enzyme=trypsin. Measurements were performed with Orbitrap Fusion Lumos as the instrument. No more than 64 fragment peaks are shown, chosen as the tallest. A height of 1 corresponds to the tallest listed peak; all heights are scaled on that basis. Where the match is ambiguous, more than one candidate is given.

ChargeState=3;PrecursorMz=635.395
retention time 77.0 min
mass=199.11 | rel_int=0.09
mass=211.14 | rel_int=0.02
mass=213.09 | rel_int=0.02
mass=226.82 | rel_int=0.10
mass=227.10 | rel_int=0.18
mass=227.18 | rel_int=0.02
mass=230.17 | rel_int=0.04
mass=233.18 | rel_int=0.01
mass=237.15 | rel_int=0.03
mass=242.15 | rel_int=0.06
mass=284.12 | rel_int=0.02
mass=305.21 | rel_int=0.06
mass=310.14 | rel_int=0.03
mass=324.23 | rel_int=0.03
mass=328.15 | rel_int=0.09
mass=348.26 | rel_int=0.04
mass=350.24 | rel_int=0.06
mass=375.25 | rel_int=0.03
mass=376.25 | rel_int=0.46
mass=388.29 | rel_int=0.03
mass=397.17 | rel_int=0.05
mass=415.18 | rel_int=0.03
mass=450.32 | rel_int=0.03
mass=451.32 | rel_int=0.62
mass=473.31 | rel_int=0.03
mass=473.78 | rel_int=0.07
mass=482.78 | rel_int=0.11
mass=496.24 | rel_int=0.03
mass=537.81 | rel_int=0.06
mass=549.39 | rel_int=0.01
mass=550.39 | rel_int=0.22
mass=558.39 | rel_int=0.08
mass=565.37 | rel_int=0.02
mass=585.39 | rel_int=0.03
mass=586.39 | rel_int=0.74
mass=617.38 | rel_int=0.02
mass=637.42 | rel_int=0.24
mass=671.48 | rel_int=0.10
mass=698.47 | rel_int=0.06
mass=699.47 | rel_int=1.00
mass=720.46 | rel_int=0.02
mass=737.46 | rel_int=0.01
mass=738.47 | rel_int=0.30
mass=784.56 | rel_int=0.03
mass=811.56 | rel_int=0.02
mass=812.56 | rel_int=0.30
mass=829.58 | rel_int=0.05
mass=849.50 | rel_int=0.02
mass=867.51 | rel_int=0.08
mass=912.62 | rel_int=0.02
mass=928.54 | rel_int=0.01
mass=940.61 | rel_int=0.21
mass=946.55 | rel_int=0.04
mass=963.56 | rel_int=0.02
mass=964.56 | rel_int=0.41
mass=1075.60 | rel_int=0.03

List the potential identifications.
(tmtpro)-APLLLQPETSVK(tmtpro)
Probability correct: 99%

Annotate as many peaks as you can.
199.11 -> internal-PE-CO; 211.14 -> internal-PL; 227.10 -> internal-PE; 227.18 -> internal-LL; 242.15 -> internal-LQ; 305.21 -> whole tag; 310.14 -> internal-PET-H2O; 324.23 -> internal-PLL; 328.15 -> internal-PET; 348.26 -> a1; 376.25 -> b1; 415.18 -> internal-PETS; 451.32 -> y1; 473.31 -> b2; 473.78 -> y6-H2O^2; 482.78 -> y6^2; 537.81 -> y7-H2O^2; 550.39 -> y2; 558.39 -> a3; 565.37 -> internal-PLLLQ; 586.39 -> b3; 637.42 -> y3; 671.48 -> a4; 699.47 -> b4; 720.46 -> y4-H2O; 738.47 -> y4; 784.56 -> a5; 812.56 -> b5; 849.50 -> y5-H2O; 867.51 -> y5; 912.62 -> a6; 940.61 -> b6; 946.55 -> y6-H2O; 964.56 -> y6; 1075.60 -> y7-NH3

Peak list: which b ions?
b1, b2, b3, b4, b5 and b6.

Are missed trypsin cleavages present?
There are none.

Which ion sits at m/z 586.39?
The identity of the m/z 586.39 peak is b3: the first 3 residues (APL), charge 1+.